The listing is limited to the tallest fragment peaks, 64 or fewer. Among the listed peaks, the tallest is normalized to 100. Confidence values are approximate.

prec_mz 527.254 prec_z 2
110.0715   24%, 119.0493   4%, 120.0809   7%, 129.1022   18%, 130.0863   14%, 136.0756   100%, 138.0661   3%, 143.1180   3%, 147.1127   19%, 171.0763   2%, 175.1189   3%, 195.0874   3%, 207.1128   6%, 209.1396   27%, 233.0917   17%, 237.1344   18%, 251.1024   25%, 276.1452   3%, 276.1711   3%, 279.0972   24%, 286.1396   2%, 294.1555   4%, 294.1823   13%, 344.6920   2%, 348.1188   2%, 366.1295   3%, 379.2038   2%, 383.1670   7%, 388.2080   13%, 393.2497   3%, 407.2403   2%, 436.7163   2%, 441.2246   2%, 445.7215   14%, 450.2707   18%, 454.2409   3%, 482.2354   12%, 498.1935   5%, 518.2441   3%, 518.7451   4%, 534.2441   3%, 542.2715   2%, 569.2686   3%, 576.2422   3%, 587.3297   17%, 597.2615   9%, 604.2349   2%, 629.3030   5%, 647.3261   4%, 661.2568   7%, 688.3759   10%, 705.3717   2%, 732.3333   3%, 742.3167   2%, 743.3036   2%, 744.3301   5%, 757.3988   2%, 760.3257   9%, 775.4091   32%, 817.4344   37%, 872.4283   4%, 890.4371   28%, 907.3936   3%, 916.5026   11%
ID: YDSTHGVFK
Conf.: very strong, 99%
Mods: none
Calculated mass: 1052.4927 Da
Matched intensity: 70%
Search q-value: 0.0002
Neutral mass: 1052.493 Da
Annotation:
110.0715 → H immonium
120.0809 → F immonium
129.1022 → y_1-H2O
130.0863 → y_1-NH3
136.0756 → Y immonium
147.1127 → y_1
195.0874 → internal HG
251.1024 → a_2
276.1711 → y_2-H2O
279.0972 → b_2
294.1555 → internal HGV
294.1823 → y_2
344.6920 → y_6++
348.1188 → b_3-H2O
366.1295 → b_3
379.2038 → y_7-H2O++
383.1670 → internal STHG
388.2080 → y_7++
393.2497 → y_3
436.7163 → y_8-H2O++
441.2246 → internal HGVF
445.7215 → y_8++
450.2707 → y_4
518.2441 → precursor-H2O++
518.7451 → precursor-NH3++
576.2422 → a_5
587.3297 → y_5
604.2349 → b_5
661.2568 → b_6
688.3759 → y_6
732.3333 → a_7
742.3167 → b_7-H2O
757.3988 → y_7-H2O
760.3257 → b_7
775.4091 → y_7
872.4283 → y_8-H2O
890.4371 → y_8
907.3936 → b_8

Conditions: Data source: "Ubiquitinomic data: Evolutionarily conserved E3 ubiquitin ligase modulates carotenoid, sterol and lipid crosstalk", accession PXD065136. The sample was prepared from Phaffia rhodozyma. The study asks how the E3 ubiquitin ligase PTR1 regulates carotenoid, sterol and lipid metabolism in the astaxanthin-producing yeast Xanthophyllomyces dendrorhous. Ubiquitinated peptides from wild-type strain CBS 6938 cells were compared with those from a PTR1-disrupted mutant. Conditions of this sample: strain: CBS 6938; material: cells; time: 12 h culture; extract: K-ε-GG ubiquitin remnant peptide enrichment. Protease for the digest: trypsin. Mass spectrometer: Q Exactive HF-X. Fragmentation method: HCD.